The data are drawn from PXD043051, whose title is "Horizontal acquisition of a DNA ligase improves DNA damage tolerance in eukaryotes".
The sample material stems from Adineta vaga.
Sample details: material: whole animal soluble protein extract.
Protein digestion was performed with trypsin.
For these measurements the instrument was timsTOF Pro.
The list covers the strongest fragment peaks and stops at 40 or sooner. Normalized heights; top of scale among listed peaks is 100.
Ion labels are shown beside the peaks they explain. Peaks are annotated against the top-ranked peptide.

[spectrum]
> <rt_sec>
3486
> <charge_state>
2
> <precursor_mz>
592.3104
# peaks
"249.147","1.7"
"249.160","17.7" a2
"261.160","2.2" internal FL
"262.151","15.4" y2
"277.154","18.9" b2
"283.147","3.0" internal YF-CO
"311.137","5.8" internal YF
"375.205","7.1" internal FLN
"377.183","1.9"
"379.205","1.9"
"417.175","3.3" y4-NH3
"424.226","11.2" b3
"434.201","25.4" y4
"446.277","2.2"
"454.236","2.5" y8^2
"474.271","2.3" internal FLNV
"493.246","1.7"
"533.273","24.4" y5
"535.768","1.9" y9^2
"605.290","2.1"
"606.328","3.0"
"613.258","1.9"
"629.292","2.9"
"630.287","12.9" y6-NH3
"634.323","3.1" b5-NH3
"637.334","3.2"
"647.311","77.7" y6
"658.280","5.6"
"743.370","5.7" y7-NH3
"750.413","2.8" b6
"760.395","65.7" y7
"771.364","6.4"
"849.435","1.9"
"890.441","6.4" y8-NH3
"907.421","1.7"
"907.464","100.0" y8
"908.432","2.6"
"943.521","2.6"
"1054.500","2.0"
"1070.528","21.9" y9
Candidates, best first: {"IYFLNVGDSR": "99%"}
Chemical formula: C54H82N14O16
Precursor mass error: +2.5 ppm
Share of listed intensity explained: 91%
Neutral mass: 1182.606 Da
Residues the ladder does not order: G7-D8, S9-R10